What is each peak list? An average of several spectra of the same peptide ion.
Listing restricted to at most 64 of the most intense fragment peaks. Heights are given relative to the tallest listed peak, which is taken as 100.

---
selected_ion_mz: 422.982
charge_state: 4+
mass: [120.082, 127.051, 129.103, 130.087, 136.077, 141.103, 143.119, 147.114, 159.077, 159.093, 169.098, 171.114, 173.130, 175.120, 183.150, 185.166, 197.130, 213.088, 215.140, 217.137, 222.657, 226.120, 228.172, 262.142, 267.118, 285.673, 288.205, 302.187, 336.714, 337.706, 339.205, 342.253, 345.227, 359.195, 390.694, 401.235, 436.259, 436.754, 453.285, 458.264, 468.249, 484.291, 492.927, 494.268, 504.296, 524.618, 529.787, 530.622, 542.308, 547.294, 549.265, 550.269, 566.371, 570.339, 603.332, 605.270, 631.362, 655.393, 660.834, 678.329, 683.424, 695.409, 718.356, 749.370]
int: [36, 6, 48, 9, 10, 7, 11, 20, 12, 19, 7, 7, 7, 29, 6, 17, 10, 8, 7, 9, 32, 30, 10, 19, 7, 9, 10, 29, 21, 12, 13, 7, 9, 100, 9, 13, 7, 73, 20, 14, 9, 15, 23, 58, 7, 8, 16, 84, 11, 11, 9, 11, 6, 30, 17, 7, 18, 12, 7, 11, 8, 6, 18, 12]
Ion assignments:
  120.082 imm. F
  175.120 y1
  185.166 a2
  222.657 y3(2+)
  288.205 y2
  336.714 y5(2+)
  401.235 y6(2+)
  436.754 y7(2+)
  484.291 b4
  492.927 y12(3+)
  494.268 y8(2+)
  529.787 y9(2+)
  530.622 y13(3+)
  542.308 y4-NH3
  631.362 b5
  655.393 y5-NH3
  660.834 y11(2+)
Candidates:
#1 VLRDFADAELDRIR - secure, 99%
Modifications: none
Formula: C73H121N23O23
Bonds covered: 12 of 13
Protein: Ribonuclease G (rng, P0A9J0)
Location: 219-232
Species: Escherichia coli
Residues whose order the peaks leave open: L10-D11

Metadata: This sample is of Escherichia coli origin. Fragmentation: HCD.